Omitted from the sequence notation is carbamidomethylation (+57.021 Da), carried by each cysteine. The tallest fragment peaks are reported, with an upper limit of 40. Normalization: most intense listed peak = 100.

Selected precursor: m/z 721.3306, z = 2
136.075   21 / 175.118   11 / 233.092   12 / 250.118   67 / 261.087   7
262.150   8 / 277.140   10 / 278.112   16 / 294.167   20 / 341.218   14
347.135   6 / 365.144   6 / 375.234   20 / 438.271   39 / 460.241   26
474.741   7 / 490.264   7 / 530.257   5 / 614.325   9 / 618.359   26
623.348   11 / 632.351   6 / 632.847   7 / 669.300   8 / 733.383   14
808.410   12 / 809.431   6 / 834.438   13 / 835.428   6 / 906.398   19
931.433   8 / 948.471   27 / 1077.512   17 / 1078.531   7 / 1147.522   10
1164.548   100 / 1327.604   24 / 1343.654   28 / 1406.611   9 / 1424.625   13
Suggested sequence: NYSENTDKDLSR
How sure: 99%
Molecular formula: C58H92N18O25; Calculated monoisotopic mass: 1440.6481 Da; Share of listed intensity explained: 60%; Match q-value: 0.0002; Residues whose order the peaks leave open: none
Assignments: 136.08: imm. Y | 175.12: y1 | 250.12: a2 | 261.09: b2-NH3 | 262.15: y2 | 278.11: b2 | 347.14: b3-H2O | 365.14: b3 | 375.23: y3 | 474.74: y8++ | 490.26: y4 | 530.26: y9-H2O++ | 618.36: y5 | 733.38: y6 | 834.44: y7 | 948.47: y8 | 1077.51: y9 | 1147.52: y10-NH3 | 1164.55: y10 | 1327.60: y11

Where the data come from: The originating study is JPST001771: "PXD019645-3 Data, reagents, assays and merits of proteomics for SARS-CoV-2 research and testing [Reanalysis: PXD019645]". Sample conditions: material: cells. The digest was prepared with trypsin. Instrument used: Orbitrap Fusion Lumos.